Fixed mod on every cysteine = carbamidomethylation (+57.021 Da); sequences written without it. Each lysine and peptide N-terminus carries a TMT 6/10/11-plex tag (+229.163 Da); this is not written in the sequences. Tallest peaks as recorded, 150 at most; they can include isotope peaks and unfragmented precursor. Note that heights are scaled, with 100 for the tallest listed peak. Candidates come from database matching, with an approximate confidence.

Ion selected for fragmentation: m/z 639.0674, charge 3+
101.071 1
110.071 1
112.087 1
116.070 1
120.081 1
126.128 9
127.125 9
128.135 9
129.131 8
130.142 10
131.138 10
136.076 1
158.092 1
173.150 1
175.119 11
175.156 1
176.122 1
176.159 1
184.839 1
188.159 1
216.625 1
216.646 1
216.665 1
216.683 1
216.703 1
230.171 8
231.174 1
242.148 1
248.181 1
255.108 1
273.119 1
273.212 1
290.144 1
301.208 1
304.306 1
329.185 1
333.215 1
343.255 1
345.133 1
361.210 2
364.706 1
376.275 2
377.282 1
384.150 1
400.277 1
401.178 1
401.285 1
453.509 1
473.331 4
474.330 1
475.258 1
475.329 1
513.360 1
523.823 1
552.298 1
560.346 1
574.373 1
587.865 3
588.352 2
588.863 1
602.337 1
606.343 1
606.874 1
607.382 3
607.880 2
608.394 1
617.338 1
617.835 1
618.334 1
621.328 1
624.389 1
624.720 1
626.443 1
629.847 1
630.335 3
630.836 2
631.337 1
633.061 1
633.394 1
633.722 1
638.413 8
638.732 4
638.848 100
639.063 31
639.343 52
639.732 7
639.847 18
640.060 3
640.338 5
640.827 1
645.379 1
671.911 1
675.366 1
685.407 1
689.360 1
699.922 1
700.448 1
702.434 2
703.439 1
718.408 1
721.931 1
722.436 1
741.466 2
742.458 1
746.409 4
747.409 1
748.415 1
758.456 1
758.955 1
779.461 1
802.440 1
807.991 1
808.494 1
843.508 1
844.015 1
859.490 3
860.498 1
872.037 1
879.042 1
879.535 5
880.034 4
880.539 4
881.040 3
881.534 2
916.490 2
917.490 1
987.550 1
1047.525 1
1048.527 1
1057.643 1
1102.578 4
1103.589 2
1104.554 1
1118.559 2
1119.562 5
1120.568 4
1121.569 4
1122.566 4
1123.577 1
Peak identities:
101.071,Q immonium
126.128,reporter ion
127.125,reporter ion
128.135,reporter ion
129.131,reporter ion
130.142,reporter ion
131.138,reporter ion
230.171,whole tag
231.174,whole tag iso1
273.212,a1
301.208,b1
376.275,y1
377.282,y1 iso1
400.277,b2
473.331,y2
474.330,y2 iso1
513.360,b3
574.373,y3
587.865,y6++
607.382,b7++
607.880,b7++ iso1
626.443,b4
633.061,p-H2O+++
633.394,p-H2O+++ iso1
633.722,p-H2O+++ iso2
639.063,p+++
645.379,y7++
685.407,y4-NH3
702.434,y4
703.439,y4 iso1
721.931,b9++
722.436,b9++ iso1
741.466,b5
758.456,y9++
758.955,y9++ iso1
807.991,y10++
808.494,y10++ iso1
Potential peptides:
1. AVLIDKDQTPK | 0.99
Precursor mass error: +2.4 ppm
Bonds covered: 9 of 10
Protein's organism: Rattus norvegicus
Measured neutral mass: 1914.180 Da
Probable co-eluting peptide: MNLSAIQDR (2+), giving y1 175.119, y2 290.144, b4 675.366, y6 689.360, b5 746.409, y7 802.440, b6 859.490, y8 916.490, b7 987.550, b8 1102.578

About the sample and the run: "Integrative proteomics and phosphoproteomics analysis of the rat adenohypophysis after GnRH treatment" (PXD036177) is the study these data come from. Organism: Rattus norvegicus. The sample: material: adenohypophysis; multiplexed conditions: negative control and GnRH (gonadorelin) treated. The digest was prepared with trypsin. Recorded with HCD fragmentation (instrument: Q Exactive HF).